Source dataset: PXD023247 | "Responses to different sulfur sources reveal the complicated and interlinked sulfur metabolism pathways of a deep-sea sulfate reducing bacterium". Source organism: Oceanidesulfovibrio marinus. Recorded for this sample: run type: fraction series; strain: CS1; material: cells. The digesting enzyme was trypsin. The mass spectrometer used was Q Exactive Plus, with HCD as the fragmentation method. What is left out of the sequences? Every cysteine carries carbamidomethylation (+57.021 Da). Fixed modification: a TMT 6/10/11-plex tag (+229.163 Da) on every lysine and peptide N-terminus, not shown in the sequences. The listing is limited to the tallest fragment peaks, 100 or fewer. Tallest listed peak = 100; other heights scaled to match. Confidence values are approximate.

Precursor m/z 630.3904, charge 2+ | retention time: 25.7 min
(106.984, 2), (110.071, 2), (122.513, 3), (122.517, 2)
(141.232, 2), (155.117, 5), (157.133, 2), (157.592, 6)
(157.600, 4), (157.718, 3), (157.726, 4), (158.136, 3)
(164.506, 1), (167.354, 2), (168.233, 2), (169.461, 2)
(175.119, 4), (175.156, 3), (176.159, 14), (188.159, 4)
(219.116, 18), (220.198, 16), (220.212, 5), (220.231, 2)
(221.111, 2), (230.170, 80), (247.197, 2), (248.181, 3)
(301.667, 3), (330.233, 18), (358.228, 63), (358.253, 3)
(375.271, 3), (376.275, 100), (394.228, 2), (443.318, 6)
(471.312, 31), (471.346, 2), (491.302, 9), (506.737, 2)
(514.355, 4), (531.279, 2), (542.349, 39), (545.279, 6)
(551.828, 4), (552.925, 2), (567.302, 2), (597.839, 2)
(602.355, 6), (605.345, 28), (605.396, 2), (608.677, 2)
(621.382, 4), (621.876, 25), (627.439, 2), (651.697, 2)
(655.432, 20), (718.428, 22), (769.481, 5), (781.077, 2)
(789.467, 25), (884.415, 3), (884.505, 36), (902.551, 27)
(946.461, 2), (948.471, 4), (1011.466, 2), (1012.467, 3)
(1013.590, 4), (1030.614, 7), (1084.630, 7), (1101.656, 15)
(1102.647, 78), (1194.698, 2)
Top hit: QLAINDK
Confidence in the match: 0.99
Precursor mass error: +0.9 ppm; Intensity explained: 65%; Backbone bonds with an ion: 6 of 6; Observed mass: 1258.766 Da; Residues the ladder does not order: none
Interpreted peaks: 230.170 = tag ion; 330.233 = a1; 358.228 = b1; 376.275 = y1; 443.318 = a2; 471.312 = b2; 491.302 = y2; 514.355 = a3; 542.349 = b3; 605.345 = y3; 621.382 = precursor-H2O^2+; 621.876 = precursor-NH3^2+; 627.439 = a4; 655.432 = b4; 718.428 = y4; 769.481 = b5; 789.467 = y5; 884.505 = b6; 902.551 = y6